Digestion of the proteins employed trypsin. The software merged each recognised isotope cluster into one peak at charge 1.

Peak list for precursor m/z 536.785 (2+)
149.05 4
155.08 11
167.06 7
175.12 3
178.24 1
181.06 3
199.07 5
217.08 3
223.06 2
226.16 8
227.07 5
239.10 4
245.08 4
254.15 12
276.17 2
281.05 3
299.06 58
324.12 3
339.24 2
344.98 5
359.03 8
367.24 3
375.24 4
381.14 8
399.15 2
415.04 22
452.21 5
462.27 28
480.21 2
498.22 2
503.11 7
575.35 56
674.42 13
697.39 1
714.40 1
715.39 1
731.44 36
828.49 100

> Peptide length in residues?
Number of residues: 10.

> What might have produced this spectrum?
  EDPGVLSVTR, probability 99%

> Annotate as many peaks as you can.
| m/z | ion |
|---|---|
| 155.08 | internal PG |
| 175.12 | y1 |
| 217.08 | a2 |
| 227.07 | b2-18 |
| 245.08 | b2 |
| 254.15 | internal PGV |
| 276.17 | y2 |
| 324.12 | b3-18 |
| 367.24 | internal PGVL |
| 375.24 | y3 |
| 381.14 | b4-18 |
| 399.15 | b4 |
| 462.27 | y4 |
| 480.21 | b5-18 |
| 498.22 | b5 |
| 575.35 | y5 |
| 674.42 | y6 |
| 731.44 | y7 |
| 828.49 | y8 |

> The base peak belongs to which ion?
The signal at m/z 828.49 corresponds to y8, namely the last 8 residues (PGVLSVTR), charge 1+.